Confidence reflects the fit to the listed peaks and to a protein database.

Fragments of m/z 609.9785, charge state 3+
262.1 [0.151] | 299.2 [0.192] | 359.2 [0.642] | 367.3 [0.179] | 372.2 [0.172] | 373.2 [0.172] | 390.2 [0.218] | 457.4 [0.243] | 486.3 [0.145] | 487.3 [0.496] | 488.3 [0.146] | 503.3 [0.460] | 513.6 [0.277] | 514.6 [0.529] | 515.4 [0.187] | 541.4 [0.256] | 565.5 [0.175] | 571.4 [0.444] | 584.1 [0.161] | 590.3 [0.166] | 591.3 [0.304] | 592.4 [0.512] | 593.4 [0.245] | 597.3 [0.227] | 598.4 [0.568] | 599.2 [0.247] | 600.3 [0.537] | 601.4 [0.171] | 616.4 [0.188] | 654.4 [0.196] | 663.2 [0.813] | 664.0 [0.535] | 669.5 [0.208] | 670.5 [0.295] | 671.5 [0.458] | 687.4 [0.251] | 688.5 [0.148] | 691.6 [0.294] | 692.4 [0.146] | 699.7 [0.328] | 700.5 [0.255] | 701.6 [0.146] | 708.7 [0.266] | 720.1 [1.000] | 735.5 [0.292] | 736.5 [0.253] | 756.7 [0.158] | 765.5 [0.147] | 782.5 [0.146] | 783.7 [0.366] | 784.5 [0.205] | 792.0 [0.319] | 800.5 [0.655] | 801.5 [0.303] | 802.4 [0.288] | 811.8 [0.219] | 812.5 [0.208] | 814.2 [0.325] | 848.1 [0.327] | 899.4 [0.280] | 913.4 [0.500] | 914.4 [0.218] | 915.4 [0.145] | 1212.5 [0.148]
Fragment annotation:
* 800.5 = b8
* 359.2 = y3
* 600.3 = y5
* 514.6 = y9++
* 487.3 = y4
* 671.5 = b13++
* 571.4 = y10++
* 801.5 = b8 13C
* 735.5 = b14++
* 899.4 = b9
* 687.4 = b7
* 616.4 = b6
* 372.2 = y6++
* 601.4 = y5 13C
* 262.1 = y2
* 688.5 = b7 13C
Proposed peptide: GADLMQALVDAE(me)LQPSR (favoured)
Precursor neutral mass: 1826.914 Da

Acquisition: Digestion of the proteins employed trypsin. Source instrument: LTQ Orbitrap Velos. The fragment scans are low resolution (about ±0.5 m/z).